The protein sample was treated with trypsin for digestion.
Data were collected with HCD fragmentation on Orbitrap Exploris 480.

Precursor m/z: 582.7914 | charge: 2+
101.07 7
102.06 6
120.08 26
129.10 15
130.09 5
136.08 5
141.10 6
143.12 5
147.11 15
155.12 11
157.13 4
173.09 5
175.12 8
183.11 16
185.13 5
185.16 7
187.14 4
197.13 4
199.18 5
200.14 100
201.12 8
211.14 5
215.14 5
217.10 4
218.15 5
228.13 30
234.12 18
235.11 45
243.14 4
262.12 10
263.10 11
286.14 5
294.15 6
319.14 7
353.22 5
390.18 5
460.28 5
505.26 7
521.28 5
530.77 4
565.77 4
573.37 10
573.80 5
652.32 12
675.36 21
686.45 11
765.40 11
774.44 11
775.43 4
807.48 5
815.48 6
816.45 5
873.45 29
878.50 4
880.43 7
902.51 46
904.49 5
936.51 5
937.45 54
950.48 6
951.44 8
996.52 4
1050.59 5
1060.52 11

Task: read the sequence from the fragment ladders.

Given a precursor m/z of 582.7914 and a charge of 2+, the neutral mass equals 1163.568 Da.

Reading from the C-terminal end, the y series starts at water plus a proton (19.018):
y1 147.11: +128.09 = K
y2 294.15: +147.04 = M(+15.99)
y4 521.28: +227.13 = perhaps A + R, or L/I + N, or Q + V (order unknown)
y5 652.32: +131.04 = M
y6 765.40: +113.08 = L/I
y7 880.43: +115.03 = D
y8 937.45: +57.02 = G
Intact peptide (MH+) less the final y ion: 227.13 = perhaps A + R, or L/I + N, or Q + V (order unknown)

Sequence with mass gaps: <gap 227.13>GDLM<gap 227.13>M[Oxidation]K. Each L may be isoleucine.

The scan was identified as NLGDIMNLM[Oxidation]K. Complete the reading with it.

227.13 Da is NL, whose residues add up to 227.127.
227.13 Da is NL, whose residues add up to 227.127.
Total: 1163.568 Da calculated, 1163.568 Da from the precursor.

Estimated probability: 0.98
Identified fragments: 147.11 (y1); 294.15 (y2); 521.28 (y4); 652.32 (y5); 765.40 (y6); 880.43 (y7); 937.45 (y8); 228.13 (b2); 129.10 (y1-H2O); 130.09 (y1-NH3); 873.45 (y8-CH4SO); 200.14 (a2); 286.14 (internal LGD)